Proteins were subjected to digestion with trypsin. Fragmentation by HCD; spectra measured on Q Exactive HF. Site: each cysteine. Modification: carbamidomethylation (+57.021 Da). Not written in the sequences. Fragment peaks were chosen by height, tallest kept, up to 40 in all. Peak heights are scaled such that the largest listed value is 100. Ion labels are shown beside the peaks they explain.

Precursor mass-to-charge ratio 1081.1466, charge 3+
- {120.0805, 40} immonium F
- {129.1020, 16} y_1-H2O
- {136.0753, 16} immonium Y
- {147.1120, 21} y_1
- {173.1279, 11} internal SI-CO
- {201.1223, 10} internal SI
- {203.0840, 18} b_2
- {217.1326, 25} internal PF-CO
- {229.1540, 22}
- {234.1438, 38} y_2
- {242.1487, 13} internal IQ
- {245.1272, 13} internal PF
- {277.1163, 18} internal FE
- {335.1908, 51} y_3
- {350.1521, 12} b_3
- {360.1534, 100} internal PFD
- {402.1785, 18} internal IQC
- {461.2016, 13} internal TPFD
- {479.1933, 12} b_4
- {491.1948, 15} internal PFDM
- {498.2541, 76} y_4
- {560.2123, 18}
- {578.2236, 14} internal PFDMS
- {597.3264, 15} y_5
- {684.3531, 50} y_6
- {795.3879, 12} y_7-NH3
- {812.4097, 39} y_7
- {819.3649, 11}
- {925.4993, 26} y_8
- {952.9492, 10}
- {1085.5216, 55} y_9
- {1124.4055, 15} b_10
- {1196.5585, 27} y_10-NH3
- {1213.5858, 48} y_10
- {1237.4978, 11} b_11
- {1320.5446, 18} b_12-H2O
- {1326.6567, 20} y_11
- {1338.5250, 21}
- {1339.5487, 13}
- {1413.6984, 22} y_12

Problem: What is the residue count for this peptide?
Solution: The peptide is 28 residues long.

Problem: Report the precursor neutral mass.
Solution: 3240.418 Da. Working: subtract the proton mass 1.00728 from the m/z, then multiply by 3.

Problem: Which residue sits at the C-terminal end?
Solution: That is lysine (K).

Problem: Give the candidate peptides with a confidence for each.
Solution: AMFESQGEDELTPFDMSIQCIQSVYTSK
P(correct): 0.99

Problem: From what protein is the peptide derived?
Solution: X-ray repair cross-complementing protein 6 (Xrcc6, P23475), residues 45 to 72.

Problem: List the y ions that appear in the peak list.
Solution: y1, y2, y3, y4, y5, y6, y7, y8, y9, y10, y11 and y12.